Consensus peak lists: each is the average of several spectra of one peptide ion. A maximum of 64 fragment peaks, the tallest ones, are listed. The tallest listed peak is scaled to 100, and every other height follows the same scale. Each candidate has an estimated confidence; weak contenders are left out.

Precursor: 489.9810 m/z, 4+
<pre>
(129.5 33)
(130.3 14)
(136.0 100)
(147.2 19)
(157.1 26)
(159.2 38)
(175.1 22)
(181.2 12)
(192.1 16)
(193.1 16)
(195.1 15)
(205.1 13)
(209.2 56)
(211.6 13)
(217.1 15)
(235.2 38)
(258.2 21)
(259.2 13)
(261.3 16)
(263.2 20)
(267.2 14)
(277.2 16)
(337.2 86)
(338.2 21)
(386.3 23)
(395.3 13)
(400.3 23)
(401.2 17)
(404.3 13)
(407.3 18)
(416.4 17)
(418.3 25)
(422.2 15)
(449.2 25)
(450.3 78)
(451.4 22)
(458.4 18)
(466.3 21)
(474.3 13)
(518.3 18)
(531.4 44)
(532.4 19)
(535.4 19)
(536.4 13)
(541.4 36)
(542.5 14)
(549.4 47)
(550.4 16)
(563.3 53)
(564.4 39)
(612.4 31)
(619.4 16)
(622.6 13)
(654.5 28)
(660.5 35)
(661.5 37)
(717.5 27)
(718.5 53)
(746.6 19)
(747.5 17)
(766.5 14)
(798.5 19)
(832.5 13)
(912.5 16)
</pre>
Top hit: AHQLVM[+15.9949]EGYNWAHEQK, probability 95%
Modifications: oxidation on M6
Molecular formula: C86H125N25O26S
Monoisotopic mass: 1955.8948 Da
Share of listed intensity explained: 42%
Bond coverage: 10 of 15
Residues the ladder does not order: A1-H2, M6-Y9, E14-Q15
Ion assignments: [(147.2, "y1"), (404.3, "y3"), (541.4, "y4"), (612.4, "y5"), (798.5, "y6"), (912.5, "y7"), (209.2, "b2"), (337.2, "b3"), (450.3, "b4"), (549.4, "b5"), (258.2, "y2-NH3"), (386.3, "y3-H2O"), (531.4, "b5-H2O"), (181.2, "a2"), (136.0, "imm Y"), (159.2, "imm W"), (451.4, "b4 13C"), (542.5, "y4 13C"), (550.4, "b5 13C")]

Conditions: The sample originates from Zea mays. Fragmentation mode: HCD. Fragment m/z values are accurate only to about 0.5.